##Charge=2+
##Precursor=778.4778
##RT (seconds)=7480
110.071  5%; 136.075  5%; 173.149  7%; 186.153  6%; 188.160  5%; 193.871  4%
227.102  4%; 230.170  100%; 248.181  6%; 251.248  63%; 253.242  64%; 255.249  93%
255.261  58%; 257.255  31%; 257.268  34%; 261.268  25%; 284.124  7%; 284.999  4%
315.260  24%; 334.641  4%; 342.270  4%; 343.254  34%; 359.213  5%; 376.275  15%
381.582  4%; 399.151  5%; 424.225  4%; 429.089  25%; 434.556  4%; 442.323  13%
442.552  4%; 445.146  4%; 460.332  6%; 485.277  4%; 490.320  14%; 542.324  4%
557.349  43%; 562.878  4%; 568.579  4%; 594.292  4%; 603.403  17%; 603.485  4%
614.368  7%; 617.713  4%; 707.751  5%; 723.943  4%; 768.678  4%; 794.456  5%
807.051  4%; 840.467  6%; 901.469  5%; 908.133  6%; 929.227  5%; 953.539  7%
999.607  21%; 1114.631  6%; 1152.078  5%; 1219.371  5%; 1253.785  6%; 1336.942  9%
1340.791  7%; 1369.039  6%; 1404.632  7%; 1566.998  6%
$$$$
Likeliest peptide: (tmt)-IVN(deam)GPEILNK(tmt)
Confidence: 99%
Modified residues: a TMT 6/10/11-plex tag on the N-terminus, deamidation on N3 and a TMT 6/10/11-plex tag on K10; Monoisotopic mass: 1554.9387 Da; Precursor error: +1.5 ppm; Share of listed intensity explained: 34%; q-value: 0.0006; Observed mass: 1554.941 Da; Order not fixed by the main ion series: P5-E6
Peak identities: y1 376.28; y2 490.32; y3 603.40; y7 999.61; y8 1114.63; b1 343.25; b2 442.32; b3 557.35; b4 614.37; b6 840.47; a1 315.26; int(GPE) 284.12; int(N(deam)GPE) 399.15; tag ion 230.17

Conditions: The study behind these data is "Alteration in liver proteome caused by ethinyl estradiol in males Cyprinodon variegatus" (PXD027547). Organism: Cyprinodon variegatus. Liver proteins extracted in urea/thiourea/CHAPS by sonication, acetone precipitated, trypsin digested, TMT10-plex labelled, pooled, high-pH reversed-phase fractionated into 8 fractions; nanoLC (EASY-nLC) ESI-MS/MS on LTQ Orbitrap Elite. Recorded for this sample: run type: fraction series; material: liver; sex: male; TMT mix: 5 ethinyl estradiol 100 ng/L pools and 5 solvent control (DMSO) pools; time: 7 days exposure. Enzymatic digestion was performed using trypsin. Acquired on LTQ Orbitrap Elite.